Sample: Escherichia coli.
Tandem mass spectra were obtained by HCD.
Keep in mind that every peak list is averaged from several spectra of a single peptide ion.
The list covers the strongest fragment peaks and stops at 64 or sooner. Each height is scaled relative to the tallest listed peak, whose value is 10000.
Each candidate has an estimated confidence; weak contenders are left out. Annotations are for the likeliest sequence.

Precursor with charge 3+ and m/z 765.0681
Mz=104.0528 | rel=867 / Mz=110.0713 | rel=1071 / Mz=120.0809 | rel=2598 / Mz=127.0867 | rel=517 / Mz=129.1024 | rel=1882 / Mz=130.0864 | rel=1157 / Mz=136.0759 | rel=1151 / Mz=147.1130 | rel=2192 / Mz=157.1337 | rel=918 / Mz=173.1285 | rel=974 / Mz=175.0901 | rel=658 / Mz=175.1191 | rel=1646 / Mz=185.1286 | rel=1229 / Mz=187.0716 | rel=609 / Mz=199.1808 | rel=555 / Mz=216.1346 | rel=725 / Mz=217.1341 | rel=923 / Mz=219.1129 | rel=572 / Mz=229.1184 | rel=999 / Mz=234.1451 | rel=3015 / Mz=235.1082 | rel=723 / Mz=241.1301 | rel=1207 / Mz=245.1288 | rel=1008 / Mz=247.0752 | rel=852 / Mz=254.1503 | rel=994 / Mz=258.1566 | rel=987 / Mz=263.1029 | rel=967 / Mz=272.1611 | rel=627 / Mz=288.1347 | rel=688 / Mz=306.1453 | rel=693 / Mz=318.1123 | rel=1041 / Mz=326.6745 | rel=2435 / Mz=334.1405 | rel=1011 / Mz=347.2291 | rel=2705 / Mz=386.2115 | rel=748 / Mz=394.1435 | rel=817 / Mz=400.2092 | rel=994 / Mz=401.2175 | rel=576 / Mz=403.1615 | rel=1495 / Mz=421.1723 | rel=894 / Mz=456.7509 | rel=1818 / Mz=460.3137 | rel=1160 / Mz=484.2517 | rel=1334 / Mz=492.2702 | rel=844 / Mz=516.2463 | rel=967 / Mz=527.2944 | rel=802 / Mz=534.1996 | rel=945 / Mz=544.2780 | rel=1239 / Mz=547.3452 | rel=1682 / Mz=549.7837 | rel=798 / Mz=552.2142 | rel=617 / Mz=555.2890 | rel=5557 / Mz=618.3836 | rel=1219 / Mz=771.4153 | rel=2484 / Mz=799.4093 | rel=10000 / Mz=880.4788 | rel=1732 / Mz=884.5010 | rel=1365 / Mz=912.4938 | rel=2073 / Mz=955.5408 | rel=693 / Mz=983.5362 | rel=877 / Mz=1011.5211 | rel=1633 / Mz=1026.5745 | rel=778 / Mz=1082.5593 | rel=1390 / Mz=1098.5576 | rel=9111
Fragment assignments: y1 +K (147.1130); y2 +S (234.1451); y3 +L (347.2291); y4 +I (460.3137); y5 +S (547.3452); y6 +A (618.3836); y8 +DF (880.4788); y9 +M (1011.5211); y10 +A (1082.5593); b2 +TR (258.1566); b4 +PE (484.2517); b5 +A (555.2890); b6++ +P (326.6745); b7 +F (799.4093); b7++ (400.2092); b8 +L (912.4938); b8++ (456.7509); b9 +A (983.5362); b9++ (492.2702); b10 +D (1098.5576); b10++ (549.7837); y1-H2O (129.1024); y1-NH3 (130.0864); y2-H2O (216.1346); b2-NH3 (241.1301); a5 (527.2944); a7 (771.4153); a8 (884.5010); a9 (955.5408); int. LA-CO (157.1337); int. LA (185.1286); int. AD (187.0716); int. PF-CO (217.1341); int. FA (219.1129); int. DL (229.1184); int. DF-CO (235.1082); int. PF (245.1288); int. MD (247.0752); int. ASI-H2O (254.1503); int. DF (263.1029); int. ASI (272.1611); int. FAS-H2O (288.1347); int. FAS (306.1453); int. AMD (318.1123); int. DFA (334.1405); int. MDF (394.1435); int. DFAS (421.1723); int. PFLAD (544.2780); M immonium (104.0528); F immonium (120.0809)
Rank 1: TRPEAPFLADLAMDFASILSK
Probability correct: 0.99
Not ruled out: none
Modified residues: none
Share of listed intensity explained: 87%
Cleavages seen: 17 of 20
Source protein: Dipeptide-binding protein (dppA, P23847)
Organism: Escherichia coli